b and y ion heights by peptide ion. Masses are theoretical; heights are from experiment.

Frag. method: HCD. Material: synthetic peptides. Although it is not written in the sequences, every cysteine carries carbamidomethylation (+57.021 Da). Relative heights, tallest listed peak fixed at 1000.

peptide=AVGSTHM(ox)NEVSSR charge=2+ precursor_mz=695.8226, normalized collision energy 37
1. 171.113 (545) <b2>
2. 175.119 (345) <y1>
3. 228.134 (291) <b3>
4. 262.151 (146) <y2>
5. 315.166 (73) <b4>
6. 349.183 (418) <y3>
7. 416.214 (36) <b5>
8. 448.251 (509) <y4>
9. 488.219 (473) <y8++>
10. 538.743 (146) <y9++>
11. 553.273 (236) <b6>
12. 577.294 (218) <y5>
13. 582.259 (91) <y10++>
14. 610.770 (345) <y11++>
15. 660.304 (109) <y12++>
16. 691.337 (1000) <y6>
17. 838.372 (436) <y7>
18. 943.394 (55) <b9>
19. 975.431 (164) <y8>
20. 1076.479 (91) <y9>
21. 1220.532 (146) <y11>

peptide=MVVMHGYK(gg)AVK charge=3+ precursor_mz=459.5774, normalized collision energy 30
1. 147.113 (220) <y1>
2. 231.116 (210) <b2>
3. 246.181 (70) <y2>
4. 317.218 (60) <y3>
5. 330.185 (30) <b3>
6. 361.713 (10) <y5++>
7. 458.754 (1000) <y7++>
8. 524.274 (430) <y8++>
9. 559.356 (70) <y4>
10. 573.808 (590) <y9++>
11. 623.342 (460) <y10++>
12. 722.420 (70) <y5>
13. 779.441 (390) <y6>
14. 916.500 (210) <y7>
15. 1047.540 (70) <y8>

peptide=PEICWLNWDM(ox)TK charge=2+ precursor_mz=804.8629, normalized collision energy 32
1. 147.113 (40) <y1>
2. 227.103 (1000) <b2>
3. 248.160 (70) <y2>
4. 340.187 (260) <b3>
5. 395.196 (130) <y3>
6. 500.217 (170) <b4>
7. 510.223 (130) <y4>
8. 635.273 (30) <y9++>
9. 686.297 (70) <b5>
10. 696.302 (150) <y5>
11. 799.381 (50) <b6>
12. 810.345 (260) <y6>
13. 913.424 (20) <b7>
14. 923.429 (230) <y7>
15. 1109.508 (220) <y8>
16. 1214.530 (20) <b9>
17. 1269.539 (240) <y9>
18. 1382.623 (140) <y10>
19. 1511.666 (40) <y11>

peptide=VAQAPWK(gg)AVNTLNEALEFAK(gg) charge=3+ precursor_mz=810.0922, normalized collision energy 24
1. 171.113 (160) <b2>
2. 261.156 (570) <y1>
3. 299.171 (560) <b3>
4. 332.193 (420) <y2>
5. 370.208 (520) <b4>
6. 461.237 (30) <y7++>
7. 467.261 (40) <b5>
8. 479.261 (310) <y3>
9. 533.296 (30) <b9++>
10. 590.317 (80) <b10++>
11. 608.304 (150) <y4>
12. 640.841 (120) <b11++>
13. 653.341 (70) <b6>
14. 697.383 (60) <b12++>
15. 721.388 (170) <y5>
16. 792.425 (190) <y6>
17. 818.926 (60) <b14++>
18. 854.444 (70) <b15++>
19. 888.468 (40) <y14++>
20. 895.478 (60) <b7>
21. 921.468 (120) <y7>
22. 966.516 (170) <b8>
23. 975.508 (80) <b17++>
24. 1030.034 (1000) <y16++>
25. 1035.510 (480) <y8>
26. 1049.042 (50) <b18++>
27. 1065.553 (420) <y17++>
28. 1084.560 (40) <b19++>
29. 1129.582 (80) <y18++>
30. 1148.595 (90) <y9>
31. 1179.627 (50) <b10>
32. 1249.642 (80) <y10>
33. 1280.675 (40) <b11>
34. 1363.685 (140) <y11>

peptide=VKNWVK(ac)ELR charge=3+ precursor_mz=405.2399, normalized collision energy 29
1. 175.119 (150) <y1>
2. 228.171 (60) <b2>
3. 264.650 (20) <b4++>
4. 288.203 (300) <y2>
5. 294.179 (100) <y4++>
6. 342.214 (50) <b3>
7. 343.713 (20) <y5++>
8. 399.237 (80) <b6++>
9. 417.246 (390) <y3>
10. 528.293 (120) <b4>
11. 557.822 (260) <y8++>
12. 587.351 (1000) <y4>
13. 627.361 (40) <b5>
14. 686.420 (140) <y5>
15. 872.499 (120) <y6>
16. 986.542 (140) <y7>

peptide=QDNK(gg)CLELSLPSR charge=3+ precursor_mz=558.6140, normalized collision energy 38
1. 175.119 (190) <y1>
2. 180.106 (40) <y3++>
3. 244.093 (40) <b2>
4. 262.151 (40) <y2>
5. 300.640 (20) <b4++>
6. 358.136 (70) <b3>
7. 359.204 (640) <y3>
8. 472.288 (230) <y4>
9. 559.320 (1000) <y5>
10. 600.274 (60) <b4>
11. 672.404 (610) <y6>
12. 760.304 (30) <b5>
13. 801.446 (280) <y7>
14. 873.388 (20) <b6>
15. 914.531 (70) <y8>
16. 1002.431 (10) <b7>
17. 1074.561 (20) <y9>

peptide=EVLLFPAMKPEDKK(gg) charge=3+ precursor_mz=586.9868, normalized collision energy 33
1. 229.118 (260) <b2>
2. 261.156 (220) <y1>
3. 342.202 (90) <b3>
4. 389.251 (110) <y2>
5. 495.258 (40) <y7++>
6. 504.278 (90) <y3>
7. 579.303 (1000) <y9++>
8. 633.320 (40) <y4>
9. 652.837 (440) <y10++>
10. 709.379 (110) <y11++>
11. 730.373 (650) <y5>
12. 765.921 (100) <y12++>
13. 858.468 (150) <y6>
14. 989.508 (200) <y7>
15. 1060.546 (150) <y8>
16. 1157.598 (190) <y9>